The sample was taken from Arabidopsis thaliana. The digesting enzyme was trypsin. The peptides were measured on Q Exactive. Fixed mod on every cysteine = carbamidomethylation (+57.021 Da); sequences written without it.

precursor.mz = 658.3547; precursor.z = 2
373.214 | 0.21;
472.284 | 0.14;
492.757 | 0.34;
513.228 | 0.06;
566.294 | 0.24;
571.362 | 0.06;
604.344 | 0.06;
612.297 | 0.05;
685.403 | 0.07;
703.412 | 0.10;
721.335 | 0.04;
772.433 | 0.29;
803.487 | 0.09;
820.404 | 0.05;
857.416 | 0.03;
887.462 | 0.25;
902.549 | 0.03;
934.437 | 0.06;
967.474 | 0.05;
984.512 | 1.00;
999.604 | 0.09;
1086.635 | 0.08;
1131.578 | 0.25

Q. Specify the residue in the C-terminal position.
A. Arginine, symbol R.

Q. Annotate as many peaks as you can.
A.
m/z 373.214: y(3)+
m/z 472.284: y(4)+
m/z 492.757: y(9)++
m/z 513.228: int(PDSNV)
m/z 566.294: y(10)++
m/z 571.362: y(5)+
m/z 612.297: int(PDSNVV)
m/z 685.403: y(6)+
m/z 772.433: y(7)+
m/z 887.462: y(8)+
m/z 967.474: y(9)-NH3+
m/z 984.512: y(9)+
m/z 1131.578: y(10)+

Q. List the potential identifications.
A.
1. AIFPDSNVVPTR, 99%

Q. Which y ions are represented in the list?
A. y3, y4, y5, y6, y7, y8, y9 and y10.

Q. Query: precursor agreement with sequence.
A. The calculated value is m/z 658.3539, and the resulting error is +1.3 ppm.

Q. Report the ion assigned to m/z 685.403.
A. mz=685.403; ion=y(6)+; description=the last 6 residues (NVVPTR), charge 1+